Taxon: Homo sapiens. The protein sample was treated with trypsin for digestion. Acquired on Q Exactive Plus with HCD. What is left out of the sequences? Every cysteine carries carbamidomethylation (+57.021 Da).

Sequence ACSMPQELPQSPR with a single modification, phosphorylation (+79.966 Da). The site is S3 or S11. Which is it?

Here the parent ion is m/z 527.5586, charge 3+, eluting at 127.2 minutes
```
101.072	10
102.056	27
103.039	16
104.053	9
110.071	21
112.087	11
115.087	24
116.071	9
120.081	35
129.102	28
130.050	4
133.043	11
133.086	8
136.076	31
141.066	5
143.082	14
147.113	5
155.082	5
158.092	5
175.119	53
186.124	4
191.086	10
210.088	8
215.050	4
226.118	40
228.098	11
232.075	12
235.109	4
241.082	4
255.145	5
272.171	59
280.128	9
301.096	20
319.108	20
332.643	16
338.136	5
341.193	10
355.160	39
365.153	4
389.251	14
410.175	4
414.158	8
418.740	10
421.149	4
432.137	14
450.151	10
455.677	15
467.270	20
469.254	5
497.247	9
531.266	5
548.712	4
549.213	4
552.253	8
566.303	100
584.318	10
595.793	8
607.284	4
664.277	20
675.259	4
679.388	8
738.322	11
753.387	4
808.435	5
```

S11 fits b3 at 319.108, y5^2 at 332.643 and y5 at 664.277; the alternative, S3, fails to. S11 bears the modification, and the peptide is ACSMPQELPQS[Phospho]PR.

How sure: 0.99
Peaks accounted for:
m/z 566.30: y5-H3PO4
m/z 272.17: y2
m/z 175.12: y1
m/z 226.12: internal PQ
m/z 355.16: internal PQE
m/z 102.06: immonium E
m/z 319.11: b3
m/z 301.10: b3-H2O
m/z 664.28: y5
m/z 332.64: y5^2
m/z 432.14: b4-H2O
m/z 232.08: b2
m/z 133.04: immonium C(cam)
m/z 112.09: immonium R-NH3
m/z 341.19: y3-H3PO4
m/z 101.07: immonium Q
m/z 450.15: b4
m/z 104.05: immonium M
m/z 679.39: y6-H3PO4
m/z 158.09: y1-NH3
m/z 808.44: y7-H3PO4
m/z 469.25: y4-H3PO4
m/z 255.15: y2-NH3
m/z 549.21: y4-H2O
m/z 675.26: b6